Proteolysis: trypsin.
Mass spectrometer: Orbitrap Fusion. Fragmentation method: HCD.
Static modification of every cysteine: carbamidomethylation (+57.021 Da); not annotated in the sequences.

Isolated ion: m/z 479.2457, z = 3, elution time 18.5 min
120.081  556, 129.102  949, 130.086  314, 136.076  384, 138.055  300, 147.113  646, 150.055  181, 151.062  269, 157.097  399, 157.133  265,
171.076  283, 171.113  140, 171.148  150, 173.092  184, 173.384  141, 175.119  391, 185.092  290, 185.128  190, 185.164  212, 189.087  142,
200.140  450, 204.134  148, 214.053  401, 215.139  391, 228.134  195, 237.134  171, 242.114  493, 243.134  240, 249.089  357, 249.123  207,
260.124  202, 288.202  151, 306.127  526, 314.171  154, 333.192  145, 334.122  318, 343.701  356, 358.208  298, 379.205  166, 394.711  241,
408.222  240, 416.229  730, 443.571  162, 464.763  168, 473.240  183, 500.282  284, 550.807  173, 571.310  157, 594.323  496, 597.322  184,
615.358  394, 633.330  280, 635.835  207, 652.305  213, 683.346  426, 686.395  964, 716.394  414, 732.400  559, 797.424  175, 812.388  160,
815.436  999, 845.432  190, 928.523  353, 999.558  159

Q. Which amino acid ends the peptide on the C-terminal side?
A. K, that is, lysine.

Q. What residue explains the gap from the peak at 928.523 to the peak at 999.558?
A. Gap of 71.035 observed, consistent with residue mass 71.037 for alanine (A).

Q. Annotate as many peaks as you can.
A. y1-H2O (129.102); y1-NH3 (130.086); y1 (147.113); b2-CH4SO (185.092); y2 (204.134); internal-STA-H2O (242.114); b2 (249.089); internal-STA (260.124); internal-ALE (314.171); y7^2 (343.701); y4 (358.208); y8^2 (408.222); y9^2 (464.763); prec-H2O^3 (473.240); y10^2 (500.282); y11^2 (550.807); y12^2 (594.323); y6 (615.358); y7 (686.395); y8-H2O (797.424); y8 (815.436); y9 (928.523); y10 (999.558)

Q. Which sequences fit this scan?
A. TM(+15.99)STALEATRPGGK
Confidence in the match: 0.99

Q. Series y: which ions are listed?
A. y1, y2, y4, y6, y7, y8, y9, y10, y11 and y12.

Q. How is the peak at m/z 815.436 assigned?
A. That peak, m/z 815.436, is y8: the last 8 residues (EATRPGGK), charge 1+.